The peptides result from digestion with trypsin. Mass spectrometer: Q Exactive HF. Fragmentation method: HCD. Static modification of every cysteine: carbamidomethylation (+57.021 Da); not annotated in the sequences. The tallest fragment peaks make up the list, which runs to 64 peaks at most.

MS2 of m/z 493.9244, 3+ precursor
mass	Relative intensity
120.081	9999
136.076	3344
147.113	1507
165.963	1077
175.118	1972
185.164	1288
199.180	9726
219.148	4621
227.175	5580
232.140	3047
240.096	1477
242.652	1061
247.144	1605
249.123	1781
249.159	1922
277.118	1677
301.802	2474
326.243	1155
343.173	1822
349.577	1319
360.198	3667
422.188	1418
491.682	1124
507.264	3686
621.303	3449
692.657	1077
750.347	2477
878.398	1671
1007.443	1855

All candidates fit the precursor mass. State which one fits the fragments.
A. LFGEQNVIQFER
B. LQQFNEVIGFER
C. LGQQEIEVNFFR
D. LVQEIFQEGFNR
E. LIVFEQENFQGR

Option E, LIVFEQENFQGR. In terms of matched b and y ions, the counts are 1 for A, 1 for B, 1 for C, 2 for D and 10 for E.

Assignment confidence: 0.99
Peak labels: 120.081 imm(F), 175.118 y_1+, 199.180 a_2+, 219.148 internal VF-CO, 227.175 b_2+, 232.140 y_2+, 247.144 internal VF, 249.123 internal FE-CO, 277.118 internal FE, 326.243 b_3+, 343.173 y_3-NH3+, 360.198 y_3+, 507.264 y_4+, 621.303 y_5+, 750.347 y_6+, 878.398 y_7+, 1007.443 y_8+